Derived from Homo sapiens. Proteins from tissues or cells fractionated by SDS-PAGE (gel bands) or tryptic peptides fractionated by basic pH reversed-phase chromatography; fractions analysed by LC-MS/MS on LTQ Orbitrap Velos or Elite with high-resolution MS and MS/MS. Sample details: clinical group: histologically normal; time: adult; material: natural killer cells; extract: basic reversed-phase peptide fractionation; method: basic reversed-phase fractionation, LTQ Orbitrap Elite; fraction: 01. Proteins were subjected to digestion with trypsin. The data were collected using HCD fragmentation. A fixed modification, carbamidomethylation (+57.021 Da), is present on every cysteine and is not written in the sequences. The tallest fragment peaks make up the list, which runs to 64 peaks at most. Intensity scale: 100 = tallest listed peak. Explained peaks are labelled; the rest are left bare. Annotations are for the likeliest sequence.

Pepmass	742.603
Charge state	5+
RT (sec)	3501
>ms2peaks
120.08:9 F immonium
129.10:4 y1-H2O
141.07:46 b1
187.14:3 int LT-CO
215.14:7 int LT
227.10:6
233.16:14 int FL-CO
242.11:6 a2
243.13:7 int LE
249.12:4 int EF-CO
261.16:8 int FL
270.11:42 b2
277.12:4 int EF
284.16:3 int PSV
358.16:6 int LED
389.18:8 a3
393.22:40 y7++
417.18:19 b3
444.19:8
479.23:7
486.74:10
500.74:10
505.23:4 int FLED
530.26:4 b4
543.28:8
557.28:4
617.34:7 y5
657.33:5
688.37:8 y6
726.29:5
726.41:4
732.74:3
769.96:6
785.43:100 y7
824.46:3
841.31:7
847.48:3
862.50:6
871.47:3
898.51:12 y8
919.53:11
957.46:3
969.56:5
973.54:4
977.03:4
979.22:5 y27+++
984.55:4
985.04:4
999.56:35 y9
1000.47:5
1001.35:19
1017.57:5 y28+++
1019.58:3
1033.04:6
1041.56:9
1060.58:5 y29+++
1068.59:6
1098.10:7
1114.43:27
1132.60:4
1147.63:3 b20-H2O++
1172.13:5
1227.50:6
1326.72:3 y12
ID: (+43.01)-PEFLEDPSVLTKDKLKSELVANNVTLPAGEQRK
Est. probability: 0.90
Mods: carbamylation on the N-terminus
Monoisotopic mass: 3707.9734 Da
Matched intensity: 65%
Bonds covered: 12 of 32
From protein: Lamina-associated polypeptide 2, isoform alpha (TMPO, P42166)
Protein's organism: Homo sapiens
Observed mass: 3707.979 Da
Order not shown by the fragments: P7-A21, N22-V24, G29-K33